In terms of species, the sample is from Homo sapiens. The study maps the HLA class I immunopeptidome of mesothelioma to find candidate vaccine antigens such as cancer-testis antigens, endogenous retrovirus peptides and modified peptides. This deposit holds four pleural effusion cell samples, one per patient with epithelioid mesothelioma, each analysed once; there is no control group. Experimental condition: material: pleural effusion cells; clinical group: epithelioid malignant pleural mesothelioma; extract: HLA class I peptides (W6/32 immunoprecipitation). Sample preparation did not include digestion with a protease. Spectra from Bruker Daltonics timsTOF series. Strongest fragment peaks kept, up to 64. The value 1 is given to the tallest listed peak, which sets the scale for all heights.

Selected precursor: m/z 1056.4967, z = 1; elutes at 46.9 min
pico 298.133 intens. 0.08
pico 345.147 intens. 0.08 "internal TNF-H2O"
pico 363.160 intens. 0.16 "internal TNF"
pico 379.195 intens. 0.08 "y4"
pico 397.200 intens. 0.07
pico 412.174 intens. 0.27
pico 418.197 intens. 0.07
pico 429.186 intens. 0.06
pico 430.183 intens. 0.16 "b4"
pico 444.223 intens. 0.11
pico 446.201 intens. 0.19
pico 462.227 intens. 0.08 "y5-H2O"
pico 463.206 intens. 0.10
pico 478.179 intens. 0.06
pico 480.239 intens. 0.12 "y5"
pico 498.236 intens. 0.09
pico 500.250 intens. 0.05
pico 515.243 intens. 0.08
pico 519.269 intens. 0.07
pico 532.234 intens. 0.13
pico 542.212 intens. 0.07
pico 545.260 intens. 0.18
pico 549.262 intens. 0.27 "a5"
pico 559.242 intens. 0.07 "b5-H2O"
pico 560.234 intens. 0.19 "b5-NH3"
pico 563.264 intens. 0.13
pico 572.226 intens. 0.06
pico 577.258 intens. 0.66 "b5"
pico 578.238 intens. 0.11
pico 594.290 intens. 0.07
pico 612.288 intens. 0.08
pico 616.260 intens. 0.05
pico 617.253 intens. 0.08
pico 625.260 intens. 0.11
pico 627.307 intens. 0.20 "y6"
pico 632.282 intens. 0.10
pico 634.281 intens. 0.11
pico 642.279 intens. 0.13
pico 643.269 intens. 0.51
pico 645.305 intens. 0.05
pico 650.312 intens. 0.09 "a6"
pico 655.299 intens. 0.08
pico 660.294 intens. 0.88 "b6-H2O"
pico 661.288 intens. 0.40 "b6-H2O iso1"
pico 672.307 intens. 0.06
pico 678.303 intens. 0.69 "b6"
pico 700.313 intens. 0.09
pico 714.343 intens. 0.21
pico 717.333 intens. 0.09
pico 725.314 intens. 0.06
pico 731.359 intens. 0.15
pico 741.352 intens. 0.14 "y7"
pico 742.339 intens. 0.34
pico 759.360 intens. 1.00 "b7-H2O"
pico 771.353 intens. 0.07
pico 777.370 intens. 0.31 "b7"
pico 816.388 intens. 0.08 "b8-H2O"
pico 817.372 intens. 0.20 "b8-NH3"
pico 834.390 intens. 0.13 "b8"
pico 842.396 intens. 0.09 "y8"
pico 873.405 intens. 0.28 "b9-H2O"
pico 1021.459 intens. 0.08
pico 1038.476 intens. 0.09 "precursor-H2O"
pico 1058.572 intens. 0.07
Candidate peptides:
#1 DVTNFTVGGF (99%)
Modified residues: none
Chemical formula: C48H69N11O16
Precursor mass error: -2.8 ppm